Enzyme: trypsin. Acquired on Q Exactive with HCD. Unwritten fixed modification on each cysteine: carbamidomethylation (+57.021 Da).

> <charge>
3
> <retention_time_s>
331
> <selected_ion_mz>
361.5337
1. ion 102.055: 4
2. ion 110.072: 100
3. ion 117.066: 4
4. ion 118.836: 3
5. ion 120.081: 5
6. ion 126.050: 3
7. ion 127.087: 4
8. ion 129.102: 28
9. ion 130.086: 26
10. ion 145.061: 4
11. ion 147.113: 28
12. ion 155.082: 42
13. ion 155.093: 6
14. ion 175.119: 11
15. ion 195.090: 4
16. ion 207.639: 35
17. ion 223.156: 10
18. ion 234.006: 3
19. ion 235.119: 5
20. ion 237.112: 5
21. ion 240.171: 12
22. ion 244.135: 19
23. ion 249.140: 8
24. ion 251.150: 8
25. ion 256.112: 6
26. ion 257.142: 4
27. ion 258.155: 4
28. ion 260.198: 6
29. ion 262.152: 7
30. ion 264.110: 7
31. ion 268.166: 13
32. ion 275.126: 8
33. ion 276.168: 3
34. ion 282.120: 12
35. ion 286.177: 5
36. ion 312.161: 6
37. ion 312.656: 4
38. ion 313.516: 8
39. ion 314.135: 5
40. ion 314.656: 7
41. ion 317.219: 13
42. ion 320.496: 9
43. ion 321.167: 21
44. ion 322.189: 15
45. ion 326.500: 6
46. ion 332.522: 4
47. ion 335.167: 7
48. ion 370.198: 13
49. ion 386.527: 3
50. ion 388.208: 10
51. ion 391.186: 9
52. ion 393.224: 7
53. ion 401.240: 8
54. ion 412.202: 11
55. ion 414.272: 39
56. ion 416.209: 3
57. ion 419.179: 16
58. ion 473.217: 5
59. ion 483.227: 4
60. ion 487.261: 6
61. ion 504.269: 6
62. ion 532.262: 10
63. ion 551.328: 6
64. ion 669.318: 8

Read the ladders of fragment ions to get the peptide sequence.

The precursor, m/z 361.5337 with charge state 3+, has neutral mass 1081.579 Da.

y ladder, read from the C-terminal end, beginning with water plus a proton (19.018):
y1 147.113: +128.095 = K
y2 260.198: +113.085 = L/I
y3 317.219: +57.021 = G
y4 414.272: +97.053 = P
y5 551.328: +137.056 = H
Step from the last y ion to MH+: 531.26 = residues not identified by this step

b ladder, starting at 1.007 for a proton, read from the N-terminus:
b2 145.061: +144.054 = a gap (could be G + S, in either order)
b3 282.120: +137.059 = H
b4 419.179: +137.059 = H
b5 532.262: +113.083 = L/I
b6 669.318: +137.056 = H

Putting the steps together: {144.054}HHLHPGLK. This is not a full sequence. L is written for L/I.

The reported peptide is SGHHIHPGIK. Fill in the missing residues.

144.054 Da is SG, whose residues add up to 144.053.
Its calculated mass is 1081.578 Da, and the precursor gives 1081.579.

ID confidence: 99%
Labelled peaks: 110.072 is H immonium; 117.066 is a2; 127.087 is internal PG-CO; 129.102 is y1-H2O; 130.086 is y1-NH3; 145.061 is b2; 147.113 is y1; 155.082 is internal PG; 195.090 is internal GH; 207.639 is y4(2+); 223.156 is internal HI-CO; 235.119 is internal HP; 251.150 is internal HI; 260.198 is y2; 264.110 is b3-H2O; 268.166 is internal PGI; 275.126 is internal HH; 276.168 is y5(2+); 282.120 is b3; 313.516 is y8(3+); 317.219 is y3; 332.522 is y9(3+); 335.167 is b6(2+); 388.208 is internal HHI; 391.186 is a4; 401.240 is y7(2+); 412.202 is b8(2+); 414.272 is y4; 419.179 is b4; 504.269 is a5; 532.262 is b5; 551.328 is y5; 669.318 is b6